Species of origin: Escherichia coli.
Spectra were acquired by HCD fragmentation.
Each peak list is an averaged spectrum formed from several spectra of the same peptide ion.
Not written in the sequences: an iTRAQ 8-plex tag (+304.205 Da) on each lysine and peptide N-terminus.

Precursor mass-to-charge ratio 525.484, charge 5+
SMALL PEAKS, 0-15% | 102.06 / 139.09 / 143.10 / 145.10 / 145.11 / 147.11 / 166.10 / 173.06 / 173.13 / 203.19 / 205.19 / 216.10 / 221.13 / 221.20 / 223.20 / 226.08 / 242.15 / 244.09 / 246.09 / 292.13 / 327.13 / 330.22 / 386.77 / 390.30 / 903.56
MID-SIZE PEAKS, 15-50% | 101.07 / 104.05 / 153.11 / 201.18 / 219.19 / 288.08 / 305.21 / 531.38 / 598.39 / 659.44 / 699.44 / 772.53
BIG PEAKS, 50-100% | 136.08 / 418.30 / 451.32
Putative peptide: LIQLMNETVDGDYQTFK [near certain]
PTMs: only the fixed ones
From protein: Pyruvate dehydrogenase E1 component (aceE, P0AFG8)
Organism: Escherichia coli
Order not fixed by the main ion series: N6-Q14
Annotated peaks:
imm Q	101.07
imm E	102.06
imm M	104.05
imm Y	136.08
DG internal	173.06
NE-CO internal	216.10
NE-H2O internal	226.08
IQ internal	242.15
NE internal	244.09
MN internal	246.09
DGD internal	288.08
YQ internal	292.13
intact tag	305.21
a1	390.30
b1	418.30
y1	451.32
b2	531.38
y2	598.39
b3	659.44
y3	699.44
b4	772.53
b5	903.56